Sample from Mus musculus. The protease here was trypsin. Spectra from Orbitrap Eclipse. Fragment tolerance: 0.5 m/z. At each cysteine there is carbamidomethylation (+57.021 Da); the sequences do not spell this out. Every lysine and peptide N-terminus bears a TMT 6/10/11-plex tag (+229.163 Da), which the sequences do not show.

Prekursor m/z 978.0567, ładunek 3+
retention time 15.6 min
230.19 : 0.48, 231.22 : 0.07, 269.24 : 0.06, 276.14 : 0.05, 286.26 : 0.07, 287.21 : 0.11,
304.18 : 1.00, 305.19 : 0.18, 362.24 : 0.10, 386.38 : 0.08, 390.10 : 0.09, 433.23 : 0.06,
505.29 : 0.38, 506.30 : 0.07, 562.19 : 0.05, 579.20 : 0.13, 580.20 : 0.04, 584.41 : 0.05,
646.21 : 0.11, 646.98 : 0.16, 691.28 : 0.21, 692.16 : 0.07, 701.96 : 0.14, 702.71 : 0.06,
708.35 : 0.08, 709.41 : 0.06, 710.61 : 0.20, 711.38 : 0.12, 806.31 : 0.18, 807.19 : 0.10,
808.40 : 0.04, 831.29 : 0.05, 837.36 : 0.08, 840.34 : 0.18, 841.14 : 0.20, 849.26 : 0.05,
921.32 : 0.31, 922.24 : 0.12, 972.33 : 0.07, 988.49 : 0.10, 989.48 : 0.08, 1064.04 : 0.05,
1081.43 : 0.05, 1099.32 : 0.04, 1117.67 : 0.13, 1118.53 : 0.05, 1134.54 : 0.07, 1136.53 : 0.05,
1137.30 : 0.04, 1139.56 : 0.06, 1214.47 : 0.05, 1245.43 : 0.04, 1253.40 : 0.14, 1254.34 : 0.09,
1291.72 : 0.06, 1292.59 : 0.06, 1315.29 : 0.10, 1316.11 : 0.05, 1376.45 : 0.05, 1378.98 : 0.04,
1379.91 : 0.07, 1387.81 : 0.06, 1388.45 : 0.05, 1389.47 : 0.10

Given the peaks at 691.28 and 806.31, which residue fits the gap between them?
For a gap of 115.03, the match is aspartate (D), with residue mass 115.03.

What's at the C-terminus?
Arginine, symbol R.

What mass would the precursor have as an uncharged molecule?
The neutral mass is 2931.148 Da, from (m/z − 1.00728) × 3.

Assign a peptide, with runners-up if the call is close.
CDGEDDCGDGSDEPKEECDER 99%

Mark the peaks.
287.21 = y2-NH3, 304.18 = y2, 362.24 = a1, 390.10 = b1, 505.29 = b2, 506.30 = b2 M+1, 579.20 = y4, 580.20 = y4 M+1, 646.21 = y8(2+), 691.28 = b4, 692.16 = b4 M+1, 708.35 = y5, 806.31 = b5, 807.19 = b5 M+1, 837.36 = y6, 840.34 = y12(2+), 921.32 = b6, 922.24 = b6 M+1, 1064.04 = y16(2+), 1081.43 = b7, 1214.47 = y19(2+), 1253.40 = b9, 1254.34 = b9 M+1, 1291.72 = y8, 1292.59 = y8 M+1, 1315.29 = b19(2+)

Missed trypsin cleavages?
1, located after K15.